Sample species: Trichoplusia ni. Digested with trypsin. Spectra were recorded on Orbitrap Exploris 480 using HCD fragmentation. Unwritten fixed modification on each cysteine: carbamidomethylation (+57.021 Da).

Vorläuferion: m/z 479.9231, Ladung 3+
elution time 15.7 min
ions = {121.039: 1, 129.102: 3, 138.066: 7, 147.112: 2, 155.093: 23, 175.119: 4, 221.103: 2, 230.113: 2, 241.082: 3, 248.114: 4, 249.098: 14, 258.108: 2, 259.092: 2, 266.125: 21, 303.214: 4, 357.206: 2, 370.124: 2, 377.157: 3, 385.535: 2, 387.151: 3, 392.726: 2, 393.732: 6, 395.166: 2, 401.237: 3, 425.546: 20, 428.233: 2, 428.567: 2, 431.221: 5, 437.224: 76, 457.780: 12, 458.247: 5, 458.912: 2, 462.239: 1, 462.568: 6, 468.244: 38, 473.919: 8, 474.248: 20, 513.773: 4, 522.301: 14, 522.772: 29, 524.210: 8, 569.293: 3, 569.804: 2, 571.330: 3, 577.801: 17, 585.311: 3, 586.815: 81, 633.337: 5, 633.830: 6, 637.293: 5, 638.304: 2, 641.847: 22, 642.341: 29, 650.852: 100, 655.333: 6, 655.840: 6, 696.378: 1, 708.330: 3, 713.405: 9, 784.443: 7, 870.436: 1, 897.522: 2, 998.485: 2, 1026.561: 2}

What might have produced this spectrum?
- HQEELAAARERK, probability 0.99

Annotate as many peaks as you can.
129.102 [y1-H2O], 147.112 [y1], 230.113 [internal QE-CO], 241.082 [internal EE-H2O], 248.114 [b2-H2O], 249.098 [b2-NH3], 258.108 [internal QE], 259.092 [internal EE], 266.125 [b2], 303.214 [y2], 357.206 [y6-NH3^2], 377.157 [b3-H2O], 387.151 [internal QEE], 392.726 [y7-NH3^2], 395.166 [b3], 401.237 [y7^2], 457.780 [y8^2], 473.919 [prec-H2O^3], 474.248 [prec-NH3^3], 522.301 [y9^2], 524.210 [b4], 571.330 [y4-NH3], 637.293 [b5], 641.847 [y11-H2O^2], 642.341 [y11-NH3^2], 650.852 [y11^2], 708.330 [b6], 713.405 [y6-NH3], 784.443 [y7-NH3], 897.522 [y8-NH3], 1026.561 [y9-NH3]

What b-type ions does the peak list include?
b2, b3, b4, b5 and b6.

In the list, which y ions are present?
y1, y2, y7, y8, y9 and y11.

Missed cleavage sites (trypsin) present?
The number of missed sites is 2: after R9 and R11.

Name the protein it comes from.
Eukaryotic translation initiation factor 3 subunit A (LOC113502878, A0A7E5WI27), residues 844 to 855.